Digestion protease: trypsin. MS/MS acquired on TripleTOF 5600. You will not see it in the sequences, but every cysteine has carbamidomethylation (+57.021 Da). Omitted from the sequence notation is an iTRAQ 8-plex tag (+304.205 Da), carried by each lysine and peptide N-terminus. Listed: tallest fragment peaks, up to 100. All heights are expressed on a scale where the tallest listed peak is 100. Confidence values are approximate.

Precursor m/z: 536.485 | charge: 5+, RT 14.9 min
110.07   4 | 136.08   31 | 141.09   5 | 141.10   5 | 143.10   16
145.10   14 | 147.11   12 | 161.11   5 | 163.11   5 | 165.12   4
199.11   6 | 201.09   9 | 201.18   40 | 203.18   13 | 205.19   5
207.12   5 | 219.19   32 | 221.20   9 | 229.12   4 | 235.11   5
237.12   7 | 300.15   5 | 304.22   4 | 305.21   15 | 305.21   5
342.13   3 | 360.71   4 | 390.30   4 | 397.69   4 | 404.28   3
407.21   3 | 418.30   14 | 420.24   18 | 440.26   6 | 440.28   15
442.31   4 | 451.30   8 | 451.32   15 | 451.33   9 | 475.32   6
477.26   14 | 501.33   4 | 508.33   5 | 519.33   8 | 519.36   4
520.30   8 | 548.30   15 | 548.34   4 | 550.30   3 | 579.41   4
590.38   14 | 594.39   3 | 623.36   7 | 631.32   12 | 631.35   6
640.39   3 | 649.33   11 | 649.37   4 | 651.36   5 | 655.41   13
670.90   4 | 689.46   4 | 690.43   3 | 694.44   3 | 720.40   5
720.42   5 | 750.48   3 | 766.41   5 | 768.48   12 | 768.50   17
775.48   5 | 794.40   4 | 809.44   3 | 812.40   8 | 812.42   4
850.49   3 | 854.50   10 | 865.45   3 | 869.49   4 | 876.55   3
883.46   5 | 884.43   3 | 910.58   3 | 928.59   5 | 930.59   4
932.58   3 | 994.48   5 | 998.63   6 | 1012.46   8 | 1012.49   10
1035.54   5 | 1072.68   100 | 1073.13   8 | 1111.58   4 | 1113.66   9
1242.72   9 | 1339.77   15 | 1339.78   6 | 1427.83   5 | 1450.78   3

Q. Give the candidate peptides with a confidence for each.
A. DGATYAEVVEPEDDKK
Chance of being right: 0.99

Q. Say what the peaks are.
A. 451.32 is y1, 442.31 is y2++, 998.63 is y3, 1113.66 is y4, 1242.72 is y5, 1339.77 is y6, 420.24 is b1, 477.26 is b2, 548.30 is b3, 812.40 is b5, 883.46 is b6, 1012.49 is b7, 548.34 is y4-H2O++, 1450.78 is y7-H2O, 631.32 is b4-H2O, 794.40 is b5-H2O, 865.45 is b6-H2O, 994.48 is b7-H2O, 520.30 is a3, 136.08 is imm. Y, 305.21 is intact tag

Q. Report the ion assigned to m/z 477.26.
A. The peak at m/z 477.26 is the ion b2, which here means the first 2 residues (DG), charge 1+.